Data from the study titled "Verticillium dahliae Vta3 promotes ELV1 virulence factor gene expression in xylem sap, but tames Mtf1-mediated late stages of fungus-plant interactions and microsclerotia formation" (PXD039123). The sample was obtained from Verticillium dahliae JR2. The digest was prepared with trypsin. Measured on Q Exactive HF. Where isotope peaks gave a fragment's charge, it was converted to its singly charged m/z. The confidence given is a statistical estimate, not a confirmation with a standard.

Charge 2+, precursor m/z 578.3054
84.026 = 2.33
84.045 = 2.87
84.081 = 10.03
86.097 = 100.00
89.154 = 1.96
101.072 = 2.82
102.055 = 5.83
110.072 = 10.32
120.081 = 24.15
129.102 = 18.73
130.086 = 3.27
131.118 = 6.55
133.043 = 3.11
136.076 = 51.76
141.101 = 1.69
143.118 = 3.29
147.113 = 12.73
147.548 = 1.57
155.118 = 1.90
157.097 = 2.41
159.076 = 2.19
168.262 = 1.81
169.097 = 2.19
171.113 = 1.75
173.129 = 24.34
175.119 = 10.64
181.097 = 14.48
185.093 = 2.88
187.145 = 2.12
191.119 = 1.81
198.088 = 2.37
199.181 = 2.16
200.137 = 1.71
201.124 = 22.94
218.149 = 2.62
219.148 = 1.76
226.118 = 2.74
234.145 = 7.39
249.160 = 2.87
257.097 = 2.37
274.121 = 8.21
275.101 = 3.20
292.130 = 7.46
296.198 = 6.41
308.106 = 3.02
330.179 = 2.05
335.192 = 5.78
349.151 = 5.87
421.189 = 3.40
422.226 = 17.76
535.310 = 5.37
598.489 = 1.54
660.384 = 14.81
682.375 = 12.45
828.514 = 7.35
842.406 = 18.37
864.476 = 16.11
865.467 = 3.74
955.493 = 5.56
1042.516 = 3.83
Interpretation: LSLC(cam)FISTSK
Estimated probability: 0.99
Not ruled out: none close
Modifications: carbamidomethylation on C4
Theoretical neutral mass: 1154.6005 Da
Matched intensity: 59%
Bond coverage: 9 of 9
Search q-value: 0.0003
Source protein: Homoserine dehydrogenase (BJF96_g3036, A0A2J8CAD4)
Measured neutral mass: 1154.596 Da
Ions assigned: 84.081 imm. K-17, 86.097 imm. L/I, 120.081 imm. F, 129.102 y1-18, 130.086 y1-17, 133.043 imm. C(cam), 147.113 y1, 173.129 a2, 201.124 b2, 234.145 y2, 274.121 int. LC(cam), 296.198 b3-18, 308.106 int. C(cam)F, 335.192 y3, 421.189 int. LC(cam)F, 422.226 y4, 535.310 y5, 682.375 y6, 842.406 y7, 955.493 y8, 1042.516 y9